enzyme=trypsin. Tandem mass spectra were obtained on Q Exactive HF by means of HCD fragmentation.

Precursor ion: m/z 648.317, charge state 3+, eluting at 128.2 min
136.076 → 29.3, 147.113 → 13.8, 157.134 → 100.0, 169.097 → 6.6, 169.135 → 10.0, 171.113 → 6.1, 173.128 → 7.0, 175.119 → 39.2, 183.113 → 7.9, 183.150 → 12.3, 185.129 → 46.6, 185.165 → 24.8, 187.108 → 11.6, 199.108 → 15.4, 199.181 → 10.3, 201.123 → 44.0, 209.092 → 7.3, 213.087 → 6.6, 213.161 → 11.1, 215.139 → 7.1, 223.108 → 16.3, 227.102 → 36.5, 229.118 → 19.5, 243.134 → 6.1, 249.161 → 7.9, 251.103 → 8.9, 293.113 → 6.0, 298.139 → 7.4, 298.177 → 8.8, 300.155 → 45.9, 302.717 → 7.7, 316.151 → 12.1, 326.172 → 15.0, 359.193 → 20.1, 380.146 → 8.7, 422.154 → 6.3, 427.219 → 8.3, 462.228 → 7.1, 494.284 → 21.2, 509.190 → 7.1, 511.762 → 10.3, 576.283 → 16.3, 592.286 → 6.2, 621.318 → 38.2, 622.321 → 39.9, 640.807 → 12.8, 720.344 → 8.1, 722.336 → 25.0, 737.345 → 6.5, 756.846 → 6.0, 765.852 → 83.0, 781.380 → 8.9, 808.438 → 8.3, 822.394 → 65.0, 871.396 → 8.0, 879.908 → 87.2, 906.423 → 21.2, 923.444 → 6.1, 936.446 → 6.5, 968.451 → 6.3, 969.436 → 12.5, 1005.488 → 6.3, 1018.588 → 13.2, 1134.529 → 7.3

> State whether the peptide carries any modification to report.
No.

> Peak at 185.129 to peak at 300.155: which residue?
Observed 115.026, residue mass 115.027, matched to aspartate (D).

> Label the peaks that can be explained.
m/z 175.119: y1
m/z 494.284: y3
m/z 923.444: y6
m/z 462.228: y6^2
m/z 511.762: y7^2
m/z 576.283: y8^2
m/z 640.807: y9^2
m/z 722.336: y10^2
m/z 765.852: y11^2
m/z 822.394: y12^2
m/z 879.908: y13^2
m/z 936.446: y14^2
m/z 185.129: b2
m/z 300.155: b3
m/z 592.286: y4-NH3
m/z 720.344: y5-NH3
m/z 906.423: y6-NH3
m/z 1005.488: y7-NH3
m/z 1134.529: y8-NH3
m/z 756.846: y11-H2O^2
m/z 871.396: y13-NH3^2
m/z 157.134: a2
m/z 173.128: int(IS-CO)
m/z 183.113: int(IS-H2O)
m/z 201.123: int(IS)
m/z 223.108: int(SY-CO)
m/z 229.118: int(LD)
m/z 251.103: int(SY)
m/z 293.113: int(YE)
m/z 298.139: int(DIS-H2O)
m/z 316.151: int(DIS)
m/z 380.146: int(SYE)
m/z 422.154: int(YEE)
m/z 509.190: int(SYEE)
m/z 136.076: immonium Y

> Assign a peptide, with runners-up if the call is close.
  ALDISYEEVWQDYRR [high]

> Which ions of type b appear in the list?
b2 and b3.

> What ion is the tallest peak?
The peak at m/z 157.134 is assigned to a2, which represents the first 2 residues (AL), charge 1+, minus CO.